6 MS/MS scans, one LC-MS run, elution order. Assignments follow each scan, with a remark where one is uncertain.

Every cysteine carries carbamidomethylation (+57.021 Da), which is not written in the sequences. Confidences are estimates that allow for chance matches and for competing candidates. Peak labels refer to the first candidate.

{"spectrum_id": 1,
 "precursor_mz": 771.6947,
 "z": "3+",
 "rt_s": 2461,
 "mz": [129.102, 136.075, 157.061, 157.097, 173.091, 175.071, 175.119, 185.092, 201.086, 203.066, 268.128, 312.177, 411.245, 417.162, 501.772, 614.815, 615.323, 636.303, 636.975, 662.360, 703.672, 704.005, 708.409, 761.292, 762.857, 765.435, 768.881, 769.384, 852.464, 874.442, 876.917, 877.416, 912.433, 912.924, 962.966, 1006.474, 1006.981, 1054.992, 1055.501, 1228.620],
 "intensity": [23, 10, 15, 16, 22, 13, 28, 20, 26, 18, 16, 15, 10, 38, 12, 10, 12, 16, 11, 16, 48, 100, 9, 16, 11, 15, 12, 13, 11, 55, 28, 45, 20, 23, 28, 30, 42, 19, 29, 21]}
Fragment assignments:
  175.12 y1 +R
  662.36 y5
  874.44 y7 +PD
  501.77 y8^2 +K
  1228.62 y10 +PE
  614.82 y10^2
  768.88 y13^2 +GHN
  876.92 y15^2 +SE
  912.43 y16^2 +A
  962.97 y17^2 +T
  1006.47 y18^2 +S
  1054.99 y19^2 +P
  703.67 y19^3
  203.07 b2 +SD
  175.07 a2
  136.08 immonium Y
  704.01 y19^3 M+1
  769.38 y13^2 M+1
  877.42 y15^2 M+1
  1006.98 y18^2 M+1
  1055.50 y19^2 M+1
Proposed peptide: SDPSTASEGHNPEKPDINPYR selected as M+2, probability 0.99
Explained intensity: 65%; Bond coverage: 11 of 20; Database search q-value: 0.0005

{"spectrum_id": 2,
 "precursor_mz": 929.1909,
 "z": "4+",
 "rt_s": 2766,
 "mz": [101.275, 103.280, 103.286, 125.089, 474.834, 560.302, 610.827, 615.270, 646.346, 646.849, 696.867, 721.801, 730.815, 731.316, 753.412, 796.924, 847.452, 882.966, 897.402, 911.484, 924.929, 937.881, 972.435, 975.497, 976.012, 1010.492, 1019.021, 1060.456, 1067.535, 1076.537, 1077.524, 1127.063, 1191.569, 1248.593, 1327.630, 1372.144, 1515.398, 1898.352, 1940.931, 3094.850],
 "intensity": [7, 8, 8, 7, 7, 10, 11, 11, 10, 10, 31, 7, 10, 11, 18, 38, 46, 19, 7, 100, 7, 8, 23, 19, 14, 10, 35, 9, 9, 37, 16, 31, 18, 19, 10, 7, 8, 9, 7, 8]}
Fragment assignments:
  560.30 y12^2
  610.83 y13^2 +T
  646.35 y14^2 +A
  696.87 y15^2 +T
  753.41 y16^2 +L
  796.92 y17^2 +S
  847.45 y18^2 +T
  882.97 y19^2 +A
  911.48 y20^2 +G
  975.50 y21^2 +Q
  1019.02 y22^2 +S
  1076.54 y23^2 +D
  1127.06 y24^2 +T
  1191.57 y25^2 +E
  1248.59 y26^2 +N
  1327.63 y28^2 +GT
  615.27 b6
  972.44 b11
  730.82 b16^2
  1067.54 y23-18^2
  721.80 b16-18^2
  937.88 b20-17^2
  646.85 y14^2 M+1
  731.32 b16^2 M+1
Proposed peptide: KAENGDAGTGASGTNETDSQGATSLTATGRPPGPGPGATR selected as M+1, probability 0.90
Explained intensity: 80%; Bond coverage: 18 of 39; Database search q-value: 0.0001; Protein: Transcription initiation factor TFIID component TAF4 C-terminal domain-containing protein (AXG93_625s1250, A0A176VF25); Residues: 1073-1112

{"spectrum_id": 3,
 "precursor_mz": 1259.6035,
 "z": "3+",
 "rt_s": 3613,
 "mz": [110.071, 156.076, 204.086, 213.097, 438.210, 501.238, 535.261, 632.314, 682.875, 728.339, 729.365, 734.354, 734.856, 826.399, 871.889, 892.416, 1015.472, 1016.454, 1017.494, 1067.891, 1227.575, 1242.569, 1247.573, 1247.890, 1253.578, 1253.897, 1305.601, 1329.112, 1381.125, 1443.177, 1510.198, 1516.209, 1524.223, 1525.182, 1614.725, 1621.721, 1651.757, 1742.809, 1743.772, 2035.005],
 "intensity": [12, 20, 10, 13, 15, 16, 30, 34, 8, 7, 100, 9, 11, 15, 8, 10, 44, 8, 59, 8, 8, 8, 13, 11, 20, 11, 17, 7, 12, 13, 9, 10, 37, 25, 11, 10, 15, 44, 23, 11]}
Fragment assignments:
  156.08 y1 +H
  213.10 y2 +G
  438.21 y4 +PQ
  535.26 y5 +P
  632.31 y6 +P
  729.37 y7 +P
  892.42 y8 +Y
  734.35 y14^2
  826.40 y16^2 +PS
  1017.49 y20^2
  501.24 b5
  1015.47 b10
  1614.73 b16
  1742.81 b17 +Q
  1329.11 b27^2
  1524.22 b30^2 +QVY
  1305.60 b14-18
  734.86 b15-18^2
  1253.58 parent-17^3
  110.07 immonium H
Proposed peptide: DRGTAPSTQTPGGPYQQPPSTPSPGGHQVYPPPPQGH selected as M+1, probability 0.90
Explained intensity: 70%; Bond coverage: 14 of 36; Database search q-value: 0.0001; Protein: GRAM domain-containing protein (AXG93_392s1190, A0A176WSL9); Residues: 295-331

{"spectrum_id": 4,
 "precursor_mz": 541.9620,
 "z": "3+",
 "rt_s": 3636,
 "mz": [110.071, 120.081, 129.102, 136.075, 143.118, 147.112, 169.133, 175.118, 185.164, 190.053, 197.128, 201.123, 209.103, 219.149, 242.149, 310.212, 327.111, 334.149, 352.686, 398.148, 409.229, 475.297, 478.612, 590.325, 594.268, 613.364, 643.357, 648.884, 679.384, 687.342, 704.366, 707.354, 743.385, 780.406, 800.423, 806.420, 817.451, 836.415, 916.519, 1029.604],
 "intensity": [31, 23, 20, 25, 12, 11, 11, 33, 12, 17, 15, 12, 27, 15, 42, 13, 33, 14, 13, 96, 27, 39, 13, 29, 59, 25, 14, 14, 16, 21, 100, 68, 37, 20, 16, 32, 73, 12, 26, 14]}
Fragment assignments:
  147.11 y1 +K
  687.34 b8
  800.42 b9 +L
  129.10 y1-18
  143.12 a2
Proposed peptide: VALGSSGDLTM[Oxidation]TVKVK selected as M+2, probability 0.30

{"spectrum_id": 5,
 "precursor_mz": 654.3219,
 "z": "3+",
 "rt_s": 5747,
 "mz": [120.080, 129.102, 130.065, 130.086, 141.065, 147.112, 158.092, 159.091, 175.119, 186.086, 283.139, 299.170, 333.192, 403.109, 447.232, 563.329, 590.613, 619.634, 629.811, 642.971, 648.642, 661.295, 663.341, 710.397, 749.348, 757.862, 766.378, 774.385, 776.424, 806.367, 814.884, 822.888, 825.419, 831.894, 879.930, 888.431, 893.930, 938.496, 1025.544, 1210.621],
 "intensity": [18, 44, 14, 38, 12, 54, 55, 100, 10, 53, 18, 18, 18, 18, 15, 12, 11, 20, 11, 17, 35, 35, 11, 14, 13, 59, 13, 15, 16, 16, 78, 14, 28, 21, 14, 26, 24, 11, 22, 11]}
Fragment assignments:
  147.11 y1 +K
  333.19 y2 +W
  447.23 y3 +N
  661.30 y11^2
  774.39 y13^2 +LL
  831.89 y14^2 +D
  888.43 y15^2 +L
  186.09 b2 +NA
  299.17 b3 +L
  129.10 y1-18
  130.09 y1-17
  822.89 y14-18^2
  879.93 y15-17^2
  158.09 a2
  648.64 parent-17^3
  159.09 immonium W
Proposed peptide: NALDLLPPSPMVLDNWK with a calcium ion in place of two protons (+37.947 Da); the site is not settled, probability 0.40

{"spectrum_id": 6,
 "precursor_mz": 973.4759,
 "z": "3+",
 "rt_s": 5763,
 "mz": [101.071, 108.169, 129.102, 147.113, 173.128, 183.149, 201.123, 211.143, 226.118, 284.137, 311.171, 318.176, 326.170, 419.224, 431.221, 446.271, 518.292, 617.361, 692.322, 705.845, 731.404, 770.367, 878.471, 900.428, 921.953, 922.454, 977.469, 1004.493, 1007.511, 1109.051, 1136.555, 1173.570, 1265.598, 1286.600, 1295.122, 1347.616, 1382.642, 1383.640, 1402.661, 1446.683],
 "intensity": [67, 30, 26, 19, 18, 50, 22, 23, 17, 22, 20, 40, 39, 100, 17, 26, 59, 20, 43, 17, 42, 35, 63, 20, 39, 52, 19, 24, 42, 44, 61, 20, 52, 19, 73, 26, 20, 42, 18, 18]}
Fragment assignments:
  147.11 y1 +K
  318.18 y3 +GN
  419.22 y4 +T
  518.29 y5 +V
  617.36 y6 +V
  731.40 y7 +N
  878.47 y8 +F
  1007.51 y9 +E
  1136.56 y10 +E
  1265.60 y11 +E
  1109.05 y19^2
  1173.57 y20^2 +E
  1295.12 y23^2 +GGE
  1402.66 y25^2 +SQ
  201.12 b2 +LS
  705.85 b13^2
  770.37 b14^2 +E
  129.10 y1-18
  431.22 y8-17^2
  1286.60 y23-17^2
  311.17 b3-18
  173.13 a2
  183.15 int PI-28
  211.14 int PI
  101.07 immonium Q
Proposed peptide: LSQGGEEPIRDLDELEEEFNVVTGNK selected as M+1, probability 0.99
Explained intensity: 69%; Bond coverage: 17 of 25; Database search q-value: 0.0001

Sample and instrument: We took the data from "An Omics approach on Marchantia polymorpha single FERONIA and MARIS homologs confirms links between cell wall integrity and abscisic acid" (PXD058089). Origin (species): Marchantia polymorpha. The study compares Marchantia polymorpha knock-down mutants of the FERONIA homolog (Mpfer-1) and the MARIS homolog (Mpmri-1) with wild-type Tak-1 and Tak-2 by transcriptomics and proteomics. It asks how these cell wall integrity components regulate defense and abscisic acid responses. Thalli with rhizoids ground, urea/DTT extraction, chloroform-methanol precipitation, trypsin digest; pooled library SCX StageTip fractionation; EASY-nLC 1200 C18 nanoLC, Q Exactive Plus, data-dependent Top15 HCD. Sample conditions: run type: fraction series; material: thallus with rhizoids; pooled conditions: Tak-1, Tak-2, Mpfer-1, Mpmri-1; extract: strong cation exchange fractionation; fraction: SCX fraction 7. Proteins were digested with trypsin. Data were collected with HCD fragmentation on Q Exactive Plus.